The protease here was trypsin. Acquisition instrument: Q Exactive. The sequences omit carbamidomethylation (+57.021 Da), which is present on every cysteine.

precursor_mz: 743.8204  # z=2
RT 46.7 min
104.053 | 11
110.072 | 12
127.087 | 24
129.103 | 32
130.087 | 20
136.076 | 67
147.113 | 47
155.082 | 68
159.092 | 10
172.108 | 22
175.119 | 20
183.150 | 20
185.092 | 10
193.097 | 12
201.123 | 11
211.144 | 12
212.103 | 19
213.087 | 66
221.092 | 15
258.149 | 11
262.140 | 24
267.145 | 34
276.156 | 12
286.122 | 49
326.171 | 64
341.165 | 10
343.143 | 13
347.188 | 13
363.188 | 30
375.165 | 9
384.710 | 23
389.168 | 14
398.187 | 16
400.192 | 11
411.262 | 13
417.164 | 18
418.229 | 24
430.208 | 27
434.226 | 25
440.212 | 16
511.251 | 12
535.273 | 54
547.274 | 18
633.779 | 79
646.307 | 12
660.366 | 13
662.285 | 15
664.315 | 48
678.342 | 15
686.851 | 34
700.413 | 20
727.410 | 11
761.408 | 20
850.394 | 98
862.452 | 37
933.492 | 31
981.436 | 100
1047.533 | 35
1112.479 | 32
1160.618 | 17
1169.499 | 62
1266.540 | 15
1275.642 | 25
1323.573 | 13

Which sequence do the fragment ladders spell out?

Precursor: m/z 743.8204; charge: 2+; neutral mass: 1485.626 Da.

The y-ion series, read from the C-terminus, with a start of 19.018 (water plus a proton):
y1 147.113: +128.095 = K
y2 262.140: +115.027 = D
y3 363.188: +101.048 = T
y4 434.226: +71.038 = A
y5 535.273: +101.047 = T
y6 664.315: +129.042 = E
y7 850.394: +186.079 = W
y8 981.436: +131.042 = M
y9 1112.479: +131.043 = M
y10 1169.499: +57.020 = G
y11 1266.540: +97.041 = P
y12 1323.573: +57.033 = G
Final y -> MH+: 163.06 = Y

b ions in order from the N-terminus, measured from a proton (1.007):
b2 221.092: +220.085 = perhaps G + Y (order unknown)
b4 375.165: +154.073 = perhaps G + P (order unknown)

The peptide matched here is YGPGMMWETATDK; its mass is calculated as 1485.627 Da.

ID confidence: high
Identified fragments:
| m/z | ion |
|---|---|
| 104.05 | imm(M) |
| 127.09 | int(GP-CO) |
| 129.10 | y1-H2O |
| 130.09 | y1-NH3 |
| 136.08 | imm(Y) |
| 147.11 | y1 |
| 155.08 | int(GP) |
| 159.09 | imm(W) |
| 193.10 | a2 |
| 212.10 | int(GPG) |
| 221.09 | b2 |
| 262.14 | y2 |
| 286.12 | int(PGM) |
| 343.14 | int(GPGM) |
| 363.19 | y3 |
| 375.17 | b4 |
| 389.17 | int(TATD) |
| 417.16 | int(PGMM) |
| 434.23 | y4 |
| 535.27 | y5 |
| 633.78 | y11 2+ |
| 646.31 | y6-H2O |
| 662.29 | y12 2+ |
| 664.32 | y6 |
| 850.39 | y7 |
| 981.44 | y8 |
| 1112.48 | y9 |
| 1169.50 | y10 |
| 1266.54 | y11 |
| 1323.57 | y12 |
Apparently also in the isolation window: LPDLNATTIEAAEK (2+, m/z 743.39): b2 211.14, y2 276.16, b3 326.17, y4 418.23, y5 547.27, y7 761.41, y8 862.45, y9 933.49, y10 1047.53, y11 1160.62, y12 1275.64